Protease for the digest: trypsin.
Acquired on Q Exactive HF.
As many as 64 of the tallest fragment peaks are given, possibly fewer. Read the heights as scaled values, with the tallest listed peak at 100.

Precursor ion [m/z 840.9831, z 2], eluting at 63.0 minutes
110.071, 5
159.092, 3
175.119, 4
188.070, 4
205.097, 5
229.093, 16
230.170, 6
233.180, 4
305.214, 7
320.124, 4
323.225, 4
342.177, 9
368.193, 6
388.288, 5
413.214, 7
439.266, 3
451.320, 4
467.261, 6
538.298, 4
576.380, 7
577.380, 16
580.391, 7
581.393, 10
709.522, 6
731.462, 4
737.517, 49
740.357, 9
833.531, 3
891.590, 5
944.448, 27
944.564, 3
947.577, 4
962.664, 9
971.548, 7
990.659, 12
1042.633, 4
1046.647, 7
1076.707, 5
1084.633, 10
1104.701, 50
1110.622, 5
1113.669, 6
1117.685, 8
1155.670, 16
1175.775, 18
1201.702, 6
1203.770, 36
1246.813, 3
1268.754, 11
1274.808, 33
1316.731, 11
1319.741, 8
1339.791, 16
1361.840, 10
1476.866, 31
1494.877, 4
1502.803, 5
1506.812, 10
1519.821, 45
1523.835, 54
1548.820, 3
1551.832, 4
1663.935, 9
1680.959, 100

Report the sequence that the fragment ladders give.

Since the precursor at m/z 840.9831 has charge 2+, its neutral mass is 1679.952 Da.

y series | from C-terminus | start H2O + H+ (19.018):
y1 205.097: +186.079 = W
y2 320.124: +115.027 = D
y? 944.448: +624.324 = an open gap
What is left from the last y ion to MH+: 736.51 = K(+304.21) with the terminal +304.21

b-ion ladder, read starting at the N-terminus, from a single proton (1.007):
b1 737.517: +736.510 = K(+304.21) with the terminal +304.21
b3 891.590: +154.073 = tentatively G + P, order unknown
b4 990.659: +99.069 = V
b5 1104.701: +114.042 = N
b6 1203.770: +99.069 = V
b7 1274.808: +71.038 = A
b8 1361.840: +87.032 = S
b9 1476.866: +115.026 = D
Going from the last b ion to the whole peptide (MH+ minus water): 186.08 = W

The steps fix [TMTpro]-K[TMTpro][154.073]VNVASDW, where a mass stands for residues that they leave open.

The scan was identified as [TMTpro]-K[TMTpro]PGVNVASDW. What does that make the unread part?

154.073 = PG (calculated 154.074)
Peptide mass: 1679.949 Da (calculated).

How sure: 0.99
Annotated peaks: 159.09 [W immonium], 205.10 [y1], 305.21 [tag ion], 320.12 [y2], 368.19 [PGVN internal], 467.26 [PGVNV internal], 538.30 [PGVNVA internal], 709.52 [a1], 737.52 [b1], 891.59 [b3], 944.45 [y9], 962.66 [a4], 990.66 [b4], 1076.71 [a5], 1104.70 [b5], 1175.78 [a6], 1203.77 [b6], 1246.81 [a7], 1274.81 [b7], 1361.84 [b8], 1476.87 [b9], 1680.96 [prec]